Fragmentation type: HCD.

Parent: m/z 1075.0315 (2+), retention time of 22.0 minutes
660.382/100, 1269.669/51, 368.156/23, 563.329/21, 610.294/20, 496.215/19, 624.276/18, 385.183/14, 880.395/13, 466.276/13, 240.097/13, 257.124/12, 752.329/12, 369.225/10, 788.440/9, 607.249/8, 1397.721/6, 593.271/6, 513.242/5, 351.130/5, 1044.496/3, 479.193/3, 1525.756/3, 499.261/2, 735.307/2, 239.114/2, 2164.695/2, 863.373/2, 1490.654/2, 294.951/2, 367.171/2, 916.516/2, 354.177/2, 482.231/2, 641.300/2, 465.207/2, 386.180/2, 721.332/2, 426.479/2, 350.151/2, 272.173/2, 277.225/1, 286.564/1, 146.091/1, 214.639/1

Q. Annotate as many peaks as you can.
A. 272.173 y2, 369.225 y3, 466.276 y4, 563.329 y5, 660.382 y6, 788.440 y7, 1269.669 y11, 1397.721 y12, 240.097 b2, 368.156 b3, 496.215 b4, 624.276 b5, 752.329 b6, 880.395 b7, 351.130 b3-NH3, 479.193 b4-NH3, 607.249 b5-NH3, 735.307 b6-NH3, 863.373 b7-NH3, 257.124 internal QQ, 354.177 internal QQP, 385.183 internal QQQ, 513.242 internal QQQQ, 610.294 internal PQQQQ

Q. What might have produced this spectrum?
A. (-17.03)-QQQQQQQPQQQQPPPPPR (99%)

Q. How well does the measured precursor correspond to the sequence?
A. Theory gives m/z 1075.0303; the error is then +1.1 ppm.

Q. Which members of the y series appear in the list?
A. y2, y3, y4, y5, y6, y7, y11 and y12.